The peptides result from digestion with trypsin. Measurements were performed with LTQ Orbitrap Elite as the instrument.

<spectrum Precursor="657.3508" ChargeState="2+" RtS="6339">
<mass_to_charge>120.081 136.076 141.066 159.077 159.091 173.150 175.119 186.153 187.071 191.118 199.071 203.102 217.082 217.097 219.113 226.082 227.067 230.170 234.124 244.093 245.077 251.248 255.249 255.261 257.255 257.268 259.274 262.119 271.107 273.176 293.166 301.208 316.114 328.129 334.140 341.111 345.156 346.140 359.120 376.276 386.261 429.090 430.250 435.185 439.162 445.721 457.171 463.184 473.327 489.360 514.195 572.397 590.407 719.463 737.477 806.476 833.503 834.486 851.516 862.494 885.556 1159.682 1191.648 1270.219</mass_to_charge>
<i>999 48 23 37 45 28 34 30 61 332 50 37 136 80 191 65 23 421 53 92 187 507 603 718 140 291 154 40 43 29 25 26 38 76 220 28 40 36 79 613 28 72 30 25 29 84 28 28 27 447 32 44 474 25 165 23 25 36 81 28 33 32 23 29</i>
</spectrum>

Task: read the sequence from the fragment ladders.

At charge 2+, a precursor m/z of 657.3508 gives a neutral mass of 1312.687 Da.

y ladder, read from the C-terminal end, beginning with water plus a proton (19.018):
y1 376.276: +357.258 = K(+229.16)
y2 489.360: +113.084 = L/I
y3 590.407: +101.047 = T
y4 737.477: +147.070 = F
y5 851.516: +114.039 = N
Final y -> MH+: 462.18 = an unread stretch

b ions in order from the N-terminus, measured from a proton (1.007):
b2 219.113: +218.106 = possibly A + F
b3 334.140: +115.027 = D
b4 463.184: +129.044 = E

Partial sequence: [gap 218.106]DENFTLK(+229.16). Each L may be isoleucine.

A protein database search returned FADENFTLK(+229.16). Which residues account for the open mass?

The gap of 218.106 is FA, calculated 218.106.
Calculated mass 1312.687 Da; observed 1312.687 Da.

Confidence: 99%
Fragment assignments: y(1) 376.276, y(2) 489.360, y(3) 590.407, y(4) 737.477, y(5) 851.516, b(2) 219.113, b(3) 334.140, b(4) 463.184, y(3)-H2O 572.397, y(4)-H2O 719.463, y(5)-H2O 833.503, y(5)-NH3 834.486, a(2) 191.118, a(4) 435.185, int. AD-CO 159.077, int. AD 187.071, int. DE-CO 217.082, int. EN-H2O 226.082, int. DE-H2O 227.067, int. NF-CO 234.124, int. EN 244.093, int. DE 245.077, int. NF 262.119, int. ADE 316.114, int. DEN-H2O 341.111, int. DEN 359.120, Imm-F 120.081, intact tag 230.170